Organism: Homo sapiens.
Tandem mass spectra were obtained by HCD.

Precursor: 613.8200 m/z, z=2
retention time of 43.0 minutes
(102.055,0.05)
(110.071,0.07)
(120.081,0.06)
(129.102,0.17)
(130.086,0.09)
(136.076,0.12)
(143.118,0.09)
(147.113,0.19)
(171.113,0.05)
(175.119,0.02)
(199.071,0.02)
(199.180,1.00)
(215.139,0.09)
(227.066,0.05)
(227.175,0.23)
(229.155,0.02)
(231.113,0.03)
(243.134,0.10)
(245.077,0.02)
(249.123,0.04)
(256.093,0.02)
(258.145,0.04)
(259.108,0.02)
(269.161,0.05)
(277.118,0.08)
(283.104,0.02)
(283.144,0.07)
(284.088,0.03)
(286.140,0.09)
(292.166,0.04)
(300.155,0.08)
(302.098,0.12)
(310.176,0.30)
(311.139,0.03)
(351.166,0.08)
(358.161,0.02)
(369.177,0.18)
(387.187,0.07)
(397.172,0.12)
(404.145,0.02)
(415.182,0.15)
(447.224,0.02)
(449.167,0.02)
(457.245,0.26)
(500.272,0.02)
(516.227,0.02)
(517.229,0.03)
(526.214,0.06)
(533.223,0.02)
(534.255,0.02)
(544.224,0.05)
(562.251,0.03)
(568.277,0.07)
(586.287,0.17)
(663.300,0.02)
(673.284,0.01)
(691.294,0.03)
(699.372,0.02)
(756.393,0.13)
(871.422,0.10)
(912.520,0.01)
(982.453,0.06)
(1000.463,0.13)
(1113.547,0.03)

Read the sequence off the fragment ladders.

Precursor (2+) at m/z 613.8200: neutral mass 1225.625 Da.

y series read C-terminus first; origin at water plus a proton (19.018):
y1 147.113: +128.095 = K
y2 310.176: +163.063 = Y
y3 457.245: +147.069 = F
y4 586.287: +129.042 = E
y5 699.372: +113.085 = L/I
y6 756.393: +57.021 = G
y7 871.422: +115.029 = D
y8 1000.463: +129.041 = E
y9 1113.547: +113.084 = L/I
Going from the last y ion to the whole peptide (MH+): 113.09 = L/I

The peptide that matches is LLEDGIEFYK, with a calculated mass of 1225.623 Da. The mass differences alone cannot distinguish L from I.

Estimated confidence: 0.99
Marked peaks: a2 199.180 | y2 310.176 | y3 457.245 | b2 227.175 | y1 147.113 | y4 586.287 | y1-H2O 129.102 | int(LEDG) 415.182 | y6 756.393 | y8 1000.463 | imm Y 136.076 | int(EDG) 302.098 | y7 871.422 | int(LE) 243.134 | int(LE-CO) 215.139 | int(GI-CO) 143.118 | y1-NH3 130.086 | int(DGI) 286.140 | int(EF) 277.118 | int(GIE) 300.155 | int(FY-CO) 283.144 | y4-H2O 568.277 | imm F 120.081 | y8-H2O 982.453 | int(GI) 171.113 | int(ED-H2O) 227.066 | imm E 102.055 | y2-H2O 292.166 | int(EF-CO) 249.123 | int(EDG-H2O) 284.088 | int(FY) 311.139 | y9 1113.547 | int(GIEF) 447.224 | int(LED) 358.161 | y5 699.372 | int(ED) 245.077 | int(EF-H2O) 259.108